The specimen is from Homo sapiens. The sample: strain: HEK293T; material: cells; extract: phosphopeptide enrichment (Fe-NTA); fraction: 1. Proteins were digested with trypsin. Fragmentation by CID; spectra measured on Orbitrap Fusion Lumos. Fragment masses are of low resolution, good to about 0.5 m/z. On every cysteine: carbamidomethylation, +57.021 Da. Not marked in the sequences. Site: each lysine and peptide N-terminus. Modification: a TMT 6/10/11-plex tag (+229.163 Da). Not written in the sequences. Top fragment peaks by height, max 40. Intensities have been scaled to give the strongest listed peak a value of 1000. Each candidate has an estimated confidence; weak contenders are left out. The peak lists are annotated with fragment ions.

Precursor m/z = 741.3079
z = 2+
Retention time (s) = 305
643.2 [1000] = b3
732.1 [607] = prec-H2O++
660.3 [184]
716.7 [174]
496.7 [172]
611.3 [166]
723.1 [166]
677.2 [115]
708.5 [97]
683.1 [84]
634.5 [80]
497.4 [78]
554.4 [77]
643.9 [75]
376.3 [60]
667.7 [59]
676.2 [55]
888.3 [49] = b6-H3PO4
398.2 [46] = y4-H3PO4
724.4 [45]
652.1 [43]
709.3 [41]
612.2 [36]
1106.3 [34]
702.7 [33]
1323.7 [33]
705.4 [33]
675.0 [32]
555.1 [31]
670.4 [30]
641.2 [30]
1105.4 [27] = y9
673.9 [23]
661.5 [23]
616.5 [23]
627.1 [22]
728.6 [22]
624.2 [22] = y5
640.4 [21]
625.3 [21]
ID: M[+15.9949]VS[+79.9663]QSQPGS[+79.9663]R
Estimated confidence: about even, 50%
Lower-ranked matches: M[+15.9949]VSQS[+79.9663]QPGS[+79.9663]R - less likely, 35%; other - less likely, 15%
Positional isomers that this scan does not fully resolve.
Protein: CLIP-associating protein 2 (CLASP2, O75122)